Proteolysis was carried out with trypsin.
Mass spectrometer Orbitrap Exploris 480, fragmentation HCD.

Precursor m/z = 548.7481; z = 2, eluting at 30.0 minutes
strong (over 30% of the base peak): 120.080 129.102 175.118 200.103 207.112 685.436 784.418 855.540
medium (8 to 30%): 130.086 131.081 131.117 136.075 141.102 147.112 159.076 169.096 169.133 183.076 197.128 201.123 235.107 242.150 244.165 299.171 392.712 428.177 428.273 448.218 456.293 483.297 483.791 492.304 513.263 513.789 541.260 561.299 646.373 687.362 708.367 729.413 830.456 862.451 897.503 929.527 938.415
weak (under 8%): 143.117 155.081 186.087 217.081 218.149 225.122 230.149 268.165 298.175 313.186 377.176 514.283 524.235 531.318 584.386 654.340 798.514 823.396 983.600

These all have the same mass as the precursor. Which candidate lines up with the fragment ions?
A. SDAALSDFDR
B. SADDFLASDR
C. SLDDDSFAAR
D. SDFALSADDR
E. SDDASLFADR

Answer: B

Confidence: high
Labelled peaks: 175.118 -> y1 | 377.176 -> y3 | 448.218 -> y4 | 561.299 -> y5 | 708.367 -> y6 | 823.396 -> y7 | 938.415 -> y8 | 159.076 -> b2 | 131.081 -> a2 | 120.080 -> imm. F